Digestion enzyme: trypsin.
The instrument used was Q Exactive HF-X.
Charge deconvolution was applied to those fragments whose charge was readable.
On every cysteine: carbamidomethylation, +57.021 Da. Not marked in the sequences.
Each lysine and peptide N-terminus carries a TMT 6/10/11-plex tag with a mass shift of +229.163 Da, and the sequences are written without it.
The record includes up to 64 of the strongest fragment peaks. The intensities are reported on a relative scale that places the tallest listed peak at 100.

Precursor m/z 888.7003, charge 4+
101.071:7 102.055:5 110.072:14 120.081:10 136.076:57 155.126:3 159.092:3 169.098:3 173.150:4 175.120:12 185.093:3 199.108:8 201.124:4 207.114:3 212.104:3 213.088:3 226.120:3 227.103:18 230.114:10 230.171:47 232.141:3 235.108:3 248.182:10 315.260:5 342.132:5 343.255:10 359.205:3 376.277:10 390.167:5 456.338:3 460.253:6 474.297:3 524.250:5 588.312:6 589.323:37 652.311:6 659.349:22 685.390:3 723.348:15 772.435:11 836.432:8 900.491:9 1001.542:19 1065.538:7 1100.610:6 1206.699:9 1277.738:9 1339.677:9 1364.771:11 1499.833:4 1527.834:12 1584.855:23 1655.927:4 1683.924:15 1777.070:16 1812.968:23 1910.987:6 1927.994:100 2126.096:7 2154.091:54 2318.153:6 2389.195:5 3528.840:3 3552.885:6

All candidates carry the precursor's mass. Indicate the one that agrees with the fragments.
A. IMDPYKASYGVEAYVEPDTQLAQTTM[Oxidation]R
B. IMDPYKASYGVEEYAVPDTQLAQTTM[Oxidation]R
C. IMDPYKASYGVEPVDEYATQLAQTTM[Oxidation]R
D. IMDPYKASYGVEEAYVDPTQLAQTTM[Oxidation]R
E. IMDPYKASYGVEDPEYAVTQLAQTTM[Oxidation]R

E. The b and y ion matches total 17 for A, 17 for B, 17 for C, 17 for D and 19 for E.

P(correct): 0.99
Fragment matches:
175.120  y1+
212.104  y3++
524.250  y4+
652.311  y5+
723.348  y6+
836.432  y7+
1065.538  y9+
343.255  b1+
474.297  b2+
589.323  b3+
1206.699  b6+
1277.738  b7+
1364.771  b8+
1527.834  b9+
1584.855  b10+
1683.924  b11+
1812.968  b12+
1927.994  b13+
2154.091  b15+
359.205  y3-CH4SO+
460.253  y4-CH4SO+
588.312  y5-CH4SO+
659.349  y6-CH4SO+
772.435  y7-CH4SO+
900.491  y8-CH4SO+
1001.542  y9-CH4SO+
1100.610  y10-CH4SO+
315.260  a1+
1499.833  a9+
1655.927  a11+
2126.096  a15+
185.093  internal DP-CO
199.108  internal PE-CO
201.124  internal VT
207.114  internal YA-CO
213.088  internal DP
227.103  internal PE
230.114  internal TQ
235.108  internal YA
342.132  internal EDP
390.167  internal PEY
101.071  immonium Q
102.055  immonium E
136.076  immonium Y
230.171  intact tag